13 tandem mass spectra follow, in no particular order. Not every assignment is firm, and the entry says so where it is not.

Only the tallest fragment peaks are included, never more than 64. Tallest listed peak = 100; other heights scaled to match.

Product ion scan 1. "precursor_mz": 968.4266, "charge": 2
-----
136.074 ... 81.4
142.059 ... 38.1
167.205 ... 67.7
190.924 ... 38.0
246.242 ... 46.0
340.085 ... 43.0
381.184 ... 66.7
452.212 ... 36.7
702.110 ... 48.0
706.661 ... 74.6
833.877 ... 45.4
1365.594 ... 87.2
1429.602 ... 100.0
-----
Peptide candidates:
#1 ITYEGPTYDC[Carbamidomethyl]NGIASM[Oxidation]K - 60%
Precursor neutral mass: 1934.839 Da
Labelled peaks: 136.074: Y immonium, 381.184: y3, 452.212: y4, 1429.602: y13

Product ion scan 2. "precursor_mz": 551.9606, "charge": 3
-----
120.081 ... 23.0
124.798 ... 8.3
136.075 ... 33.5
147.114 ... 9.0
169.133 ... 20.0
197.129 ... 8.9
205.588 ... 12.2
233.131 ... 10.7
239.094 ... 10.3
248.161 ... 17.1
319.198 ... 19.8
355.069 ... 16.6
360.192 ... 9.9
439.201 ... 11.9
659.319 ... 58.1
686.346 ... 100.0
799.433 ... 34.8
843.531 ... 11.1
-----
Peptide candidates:
#1 M[Oxidation]IVQGGGPVLGYFATK - 90%
PTMs: oxidation on M1
Monoisotopic mass: 1652.8596 Da
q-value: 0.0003
Precursor neutral mass: 1652.860 Da
Residues the ladder does not order: M1-V3, Q4-G7, P8-V9, G11-F13
Labelled peaks: 120.081: F immonium, 136.075: Y immonium, 147.114: y1, 197.129: b2-CH4SO, 233.131: a2, 248.161: y2, 319.198: y3, 360.192: b3, 439.201: int. GYFA, 659.319: b7, 686.346: y6, 799.433: y7

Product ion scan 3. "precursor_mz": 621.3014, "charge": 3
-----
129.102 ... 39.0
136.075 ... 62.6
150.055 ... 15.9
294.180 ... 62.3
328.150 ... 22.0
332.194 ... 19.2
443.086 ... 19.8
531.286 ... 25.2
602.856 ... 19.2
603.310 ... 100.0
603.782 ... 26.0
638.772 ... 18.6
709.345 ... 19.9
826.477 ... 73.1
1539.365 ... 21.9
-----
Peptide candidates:
#1 KTNTNPSHSSSHHDKGK - 60%
Precursor neutral mass: 1860.882 Da
Labelled peaks: 129.102: y1-H2O, 603.782: y11²⁺, 709.345: y13²⁺

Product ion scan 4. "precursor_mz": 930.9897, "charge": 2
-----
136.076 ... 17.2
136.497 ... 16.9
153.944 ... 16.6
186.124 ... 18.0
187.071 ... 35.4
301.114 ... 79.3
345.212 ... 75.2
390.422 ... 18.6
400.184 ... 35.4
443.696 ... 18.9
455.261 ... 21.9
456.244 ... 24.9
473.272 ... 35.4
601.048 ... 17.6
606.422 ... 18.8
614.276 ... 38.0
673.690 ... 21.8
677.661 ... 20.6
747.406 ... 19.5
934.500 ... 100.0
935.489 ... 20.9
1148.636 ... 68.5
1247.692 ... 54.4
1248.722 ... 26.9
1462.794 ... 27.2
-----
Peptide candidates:
#1 DANVDVVTIGQYLQPTK - 99%
PTMs: none
Monoisotopic mass: 1859.9629 Da
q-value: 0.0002
Precursor neutral mass: 1859.965 Da
Residues the ladder does not order: D1-A2, D5-V6, T8-I9, G10-L13, P15-K17
Labelled peaks: 136.076: Y immonium, 187.071: b2, 301.114: b3, 345.212: y3, 400.184: b4, 455.261: y4-H2O, 456.244: y4-NH3, 473.272: y4, 614.276: b6, 934.500: y8, 1148.636: y10, 1247.692: y11

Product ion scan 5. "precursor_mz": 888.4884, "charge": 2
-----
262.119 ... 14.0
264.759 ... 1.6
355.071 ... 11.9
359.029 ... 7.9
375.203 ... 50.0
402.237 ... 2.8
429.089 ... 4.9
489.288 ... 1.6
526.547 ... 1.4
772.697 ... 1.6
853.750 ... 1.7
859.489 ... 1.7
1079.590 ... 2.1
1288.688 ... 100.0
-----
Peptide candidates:
#1 NFLIPQGFATLATPSAK - 90%
PTMs: none
Monoisotopic mass: 1774.9618 Da
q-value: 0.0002
Precursor neutral mass: 1774.962 Da
Residues the ladder does not order: N1-F2, P5-F8, A9-T13, P14-K17
Labelled peaks: 262.119: b2, 375.203: b3, 402.237: y4, 859.489: y9, 1288.688: y13

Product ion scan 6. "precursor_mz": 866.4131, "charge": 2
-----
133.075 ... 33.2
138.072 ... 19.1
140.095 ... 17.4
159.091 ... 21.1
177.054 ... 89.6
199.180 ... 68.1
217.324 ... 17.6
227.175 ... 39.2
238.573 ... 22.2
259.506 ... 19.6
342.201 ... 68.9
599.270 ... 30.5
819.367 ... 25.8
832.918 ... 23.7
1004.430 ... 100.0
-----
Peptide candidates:
#1 LIDVTWGQGYYDSSK - 90%
PTMs: none
Monoisotopic mass: 1730.8152 Da
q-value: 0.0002
Precursor neutral mass: 1730.812 Da
Residues the ladder does not order: V4-W6, G7-Y10, Y11-K15
Labelled peaks: 159.091: W immonium, 199.180: a2, 227.175: b2, 342.201: b3, 599.270: y5, 1004.430: y9

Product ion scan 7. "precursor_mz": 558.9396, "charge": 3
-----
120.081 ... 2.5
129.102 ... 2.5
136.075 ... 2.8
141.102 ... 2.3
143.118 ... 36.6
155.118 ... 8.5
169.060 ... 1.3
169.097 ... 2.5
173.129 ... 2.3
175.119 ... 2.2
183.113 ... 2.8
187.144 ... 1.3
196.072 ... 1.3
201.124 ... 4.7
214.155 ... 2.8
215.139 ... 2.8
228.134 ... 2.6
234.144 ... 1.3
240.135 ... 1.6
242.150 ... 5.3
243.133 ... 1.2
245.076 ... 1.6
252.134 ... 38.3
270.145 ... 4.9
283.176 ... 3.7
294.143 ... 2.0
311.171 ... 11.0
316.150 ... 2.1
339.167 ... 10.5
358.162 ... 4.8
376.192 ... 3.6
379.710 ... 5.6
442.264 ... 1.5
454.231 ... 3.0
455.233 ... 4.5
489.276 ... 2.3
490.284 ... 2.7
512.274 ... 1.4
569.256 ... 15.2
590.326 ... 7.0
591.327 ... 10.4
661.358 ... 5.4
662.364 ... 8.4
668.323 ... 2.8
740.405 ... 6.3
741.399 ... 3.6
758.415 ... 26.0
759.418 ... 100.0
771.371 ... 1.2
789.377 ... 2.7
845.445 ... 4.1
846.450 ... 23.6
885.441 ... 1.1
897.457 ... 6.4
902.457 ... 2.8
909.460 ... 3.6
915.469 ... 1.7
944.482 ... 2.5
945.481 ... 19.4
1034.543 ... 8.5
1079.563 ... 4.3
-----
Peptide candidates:
#1 VESFKAPEM[Oxidation]DSKYK - 55%
Precursor neutral mass: 1673.797 Da
Labelled peaks: 120.081: F immonium, 129.102: y1-H2O, 136.075: Y immonium, 201.124: a2, 316.150: b3, 662.364: b6, 741.399: b7-H2O, 759.418: b7

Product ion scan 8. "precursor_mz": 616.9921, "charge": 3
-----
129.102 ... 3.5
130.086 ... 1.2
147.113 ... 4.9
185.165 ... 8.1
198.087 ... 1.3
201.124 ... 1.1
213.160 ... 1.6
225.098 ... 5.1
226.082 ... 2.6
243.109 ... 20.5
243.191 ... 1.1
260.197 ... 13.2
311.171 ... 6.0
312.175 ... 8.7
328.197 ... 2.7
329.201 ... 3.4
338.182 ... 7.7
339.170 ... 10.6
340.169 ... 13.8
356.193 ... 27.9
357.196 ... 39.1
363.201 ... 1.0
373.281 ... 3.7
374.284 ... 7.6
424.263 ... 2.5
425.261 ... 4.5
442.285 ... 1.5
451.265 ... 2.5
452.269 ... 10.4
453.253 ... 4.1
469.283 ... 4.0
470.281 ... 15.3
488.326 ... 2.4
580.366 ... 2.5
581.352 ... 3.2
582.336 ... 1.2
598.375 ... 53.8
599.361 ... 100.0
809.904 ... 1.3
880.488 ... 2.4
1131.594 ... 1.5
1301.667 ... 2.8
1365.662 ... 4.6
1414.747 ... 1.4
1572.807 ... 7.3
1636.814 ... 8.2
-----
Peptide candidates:
#1 VITGLSM[Oxidation]GGHGALYLSTR - 90%
PTMs: oxidation on M7
Monoisotopic mass: 1847.9564 Da
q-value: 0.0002
Precursor neutral mass: 1847.954 Da
Residues the ladder does not order: V1-I2, T3-L5, S6-M7, G8-H10, G11-L15, S16-R18
Labelled peaks: 185.165: a2, 213.160: b2, 311.171: y5-H2O²⁺, 363.201: y3, 809.904: y16-H2O²⁺, 880.488: y8, 1131.594: y11, 1301.667: y13-CH4SO, 1365.662: y13, 1414.747: y14-CH4SO, 1572.807: y16-CH4SO, 1636.814: y16

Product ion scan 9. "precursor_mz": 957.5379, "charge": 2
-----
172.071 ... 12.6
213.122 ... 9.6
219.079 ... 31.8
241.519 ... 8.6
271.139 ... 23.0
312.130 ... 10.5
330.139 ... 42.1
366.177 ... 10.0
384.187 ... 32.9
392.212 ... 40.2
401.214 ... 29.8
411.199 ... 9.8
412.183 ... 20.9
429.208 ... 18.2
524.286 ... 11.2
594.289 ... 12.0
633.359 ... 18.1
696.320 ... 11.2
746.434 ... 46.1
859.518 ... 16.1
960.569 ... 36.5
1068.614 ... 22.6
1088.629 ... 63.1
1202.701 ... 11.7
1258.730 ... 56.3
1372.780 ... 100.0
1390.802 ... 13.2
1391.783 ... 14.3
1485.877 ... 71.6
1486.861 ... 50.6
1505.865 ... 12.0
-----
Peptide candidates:
#1 SANGVLNGLQTLLQISSAK - 99%
PTMs: none
Monoisotopic mass: 1913.0582 Da
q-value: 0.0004
Precursor neutral mass: 1913.061 Da
Residues the ladder does not order: S1-G4, G8-L9, Q14-I15, S16-K19
Labelled peaks: 172.071: int. NG, 271.139: int. NGV, 312.130: b4-H2O, 330.139: b4, 392.212: y4, 401.214: a5, 411.199: b5-H2O, 412.183: b5-NH3, 429.208: b5, 524.286: b6-H2O, 633.359: y6, 696.320: b8-NH3, 746.434: y7, 859.518: y8, 960.569: y9, 1088.629: y10, 1258.730: y12, 1372.780: y13, 1391.783: b14-H2O, 1485.877: y14

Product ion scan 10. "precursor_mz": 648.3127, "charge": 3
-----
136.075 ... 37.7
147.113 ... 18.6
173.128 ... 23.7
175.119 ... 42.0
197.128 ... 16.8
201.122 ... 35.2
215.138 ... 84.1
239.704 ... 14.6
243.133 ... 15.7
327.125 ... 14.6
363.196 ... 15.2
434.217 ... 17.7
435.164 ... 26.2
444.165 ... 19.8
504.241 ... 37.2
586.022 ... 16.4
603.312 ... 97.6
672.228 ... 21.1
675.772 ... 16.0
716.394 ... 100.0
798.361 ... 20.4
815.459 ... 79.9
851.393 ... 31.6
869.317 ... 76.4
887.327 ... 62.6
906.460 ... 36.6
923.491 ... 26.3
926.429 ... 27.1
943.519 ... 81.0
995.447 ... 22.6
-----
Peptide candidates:
#1 M[Oxidation]GHNSEQSIQVIVEAER - 98%
PTMs: oxidation on M1
Monoisotopic mass: 1941.9214 Da
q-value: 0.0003
Precursor neutral mass: 1941.916 Da
Residues the ladder does not order: M1-E6, Q7-S8, E14-E16
Labelled peaks: 173.128: int. SI-CO, 175.119: y1, 201.122: int. SI, 435.164: b8-H2O²⁺, 444.165: b8²⁺, 504.241: y4, 603.312: y5, 672.228: b6, 716.394: y6, 815.459: y7, 869.317: b8-H2O, 887.327: b8, 943.519: y8

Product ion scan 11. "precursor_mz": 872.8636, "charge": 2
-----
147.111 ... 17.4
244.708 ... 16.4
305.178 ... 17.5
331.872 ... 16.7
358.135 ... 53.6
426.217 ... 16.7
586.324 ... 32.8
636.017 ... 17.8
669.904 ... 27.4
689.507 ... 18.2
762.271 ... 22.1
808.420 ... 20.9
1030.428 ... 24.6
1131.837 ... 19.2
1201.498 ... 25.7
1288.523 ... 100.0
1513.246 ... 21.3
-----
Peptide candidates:
#1 DNQVSGNSSC[Carbamidomethyl]NNYTGK - 90%
PTMs: carbamidomethylation on C10
Monoisotopic mass: 1743.7118 Da
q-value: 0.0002
Precursor neutral mass: 1743.713 Da
Residues the ladder does not order: D1-Q3, G6-N7, S8-Y13, T14-G15
Labelled peaks: 147.111: y1, 305.178: y3, 358.135: b3, 1030.428: y9, 1201.498: y11, 1288.523: y12

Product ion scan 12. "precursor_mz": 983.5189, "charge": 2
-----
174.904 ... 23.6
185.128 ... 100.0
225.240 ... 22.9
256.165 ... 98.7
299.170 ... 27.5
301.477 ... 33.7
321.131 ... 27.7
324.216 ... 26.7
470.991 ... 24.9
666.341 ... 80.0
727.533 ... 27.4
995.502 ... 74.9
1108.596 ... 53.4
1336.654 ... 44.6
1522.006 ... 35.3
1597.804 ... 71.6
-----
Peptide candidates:
#1 LAAINFNNLSEIYNELK - 90%
PTMs: none
Monoisotopic mass: 1965.0207 Da
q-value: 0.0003
Precursor neutral mass: 1965.023 Da
Residues the ladder does not order: L1-A2, N5-F6, S10-I12, Y13-K17
Labelled peaks: 185.128: b2, 256.165: b3, 299.170: int. AIN, 666.341: y5, 995.502: y8, 1108.596: y9, 1336.654: y11, 1597.804: y13

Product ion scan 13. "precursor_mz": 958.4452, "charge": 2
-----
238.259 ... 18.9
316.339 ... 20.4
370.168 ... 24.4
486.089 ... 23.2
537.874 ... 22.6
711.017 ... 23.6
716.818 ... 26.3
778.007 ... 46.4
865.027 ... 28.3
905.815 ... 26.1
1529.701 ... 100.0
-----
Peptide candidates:
#1 ASIDMPNQGEGASLASPDR - 60%
Precursor neutral mass: 1914.876 Da
Labelled peaks: 370.168: y3-NH3, 1529.701: b16

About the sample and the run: Source species: Flavobacterium johnsoniae. Digestion of the proteins employed trypsin. Instrument | Q Exactive Plus. Peaks come from MaxQuant's processed lists, in which most multiply charged fragments are given as 1+.